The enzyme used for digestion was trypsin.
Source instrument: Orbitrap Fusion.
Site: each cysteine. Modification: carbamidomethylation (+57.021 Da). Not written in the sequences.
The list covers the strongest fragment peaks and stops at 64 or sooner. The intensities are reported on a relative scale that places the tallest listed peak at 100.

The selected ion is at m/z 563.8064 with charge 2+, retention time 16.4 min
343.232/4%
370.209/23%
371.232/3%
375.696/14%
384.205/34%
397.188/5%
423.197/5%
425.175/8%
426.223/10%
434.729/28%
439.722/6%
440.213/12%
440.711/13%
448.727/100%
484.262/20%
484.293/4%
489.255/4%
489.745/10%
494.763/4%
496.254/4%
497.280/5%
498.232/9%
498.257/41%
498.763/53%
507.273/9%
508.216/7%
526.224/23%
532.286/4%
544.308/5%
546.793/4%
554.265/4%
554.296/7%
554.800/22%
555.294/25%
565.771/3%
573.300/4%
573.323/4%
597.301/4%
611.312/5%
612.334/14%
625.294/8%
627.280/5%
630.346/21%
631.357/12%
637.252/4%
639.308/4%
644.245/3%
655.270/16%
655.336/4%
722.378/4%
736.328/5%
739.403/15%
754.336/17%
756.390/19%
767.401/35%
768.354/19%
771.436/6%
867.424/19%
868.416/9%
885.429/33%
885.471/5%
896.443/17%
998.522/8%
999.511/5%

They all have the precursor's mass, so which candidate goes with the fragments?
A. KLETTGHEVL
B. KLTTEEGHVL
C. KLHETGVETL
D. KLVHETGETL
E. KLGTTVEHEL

Answer A: KLETTGHEVL. Matched b and y fragment ions: 14 for A, 8 for B, 3 for C, 3 for D and 3 for E.

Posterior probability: 99%
Peak assignments:
| m/z | ion |
|---|---|
| 343.232 | a3 |
| 371.232 | b3 |
| 375.696 | b7-NH3++ |
| 384.205 | b7++ |
| 423.197 | internal-GHEV |
| 425.175 | internal-TGHE |
| 439.722 | b8-H2O++ |
| 440.213 | b8-NH3++ |
| 440.711 | b8-NH3++ iso1 |
| 448.727 | b8++ |
| 489.255 | b9-H2O++ |
| 489.745 | b9-NH3++ |
| 497.280 | y4 |
| 498.257 | b9++ |
| 554.296 | y5 |
| 554.800 | parent-H2O++ |
| 555.294 | parent-NH3++ |
| 573.323 | b5 |
| 612.334 | b6-H2O |
| 630.346 | b6 |
| 655.336 | y6 |
| 739.403 | a7 |
| 756.390 | y7 |
| 767.401 | b7 |
| 867.424 | y8-H2O |
| 885.429 | y8 |
| 896.443 | b8 |
| 998.522 | y9 |